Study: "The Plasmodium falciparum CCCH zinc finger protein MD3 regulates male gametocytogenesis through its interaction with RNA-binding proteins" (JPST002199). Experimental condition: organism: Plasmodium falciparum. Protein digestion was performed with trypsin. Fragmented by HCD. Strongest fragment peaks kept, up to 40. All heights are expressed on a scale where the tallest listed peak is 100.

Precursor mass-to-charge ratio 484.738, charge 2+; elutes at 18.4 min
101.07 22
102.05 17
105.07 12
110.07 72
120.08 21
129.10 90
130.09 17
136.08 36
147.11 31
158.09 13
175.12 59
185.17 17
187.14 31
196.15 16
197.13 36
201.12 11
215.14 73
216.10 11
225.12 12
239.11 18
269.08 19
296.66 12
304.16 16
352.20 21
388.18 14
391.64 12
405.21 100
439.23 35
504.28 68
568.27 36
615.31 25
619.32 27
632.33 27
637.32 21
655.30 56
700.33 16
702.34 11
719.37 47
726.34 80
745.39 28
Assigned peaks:
405.21	y3
726.34	y6
215.14	a2
175.12	y1
655.30	y5
136.08	immonium Y
568.27	y4
102.05	a1
304.16	y2
388.18	y3-NH3
158.09	y1-NH3
225.12	b2-H2O
What it could be:
* ELASYTER (secure)
Theoretical neutral mass: 967.4611 Da; Share of listed intensity explained: 40%; Backbone bonds with an ion: 6 of 7; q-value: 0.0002; Residues the ladder does not order: E1-L2
Looks chimeric with: ITHSPTVSQVTER, 3+, precursor 485.59. Ions: b3 352.20, b4 439.23, y4 504.28, y5 632.33, y6 719.37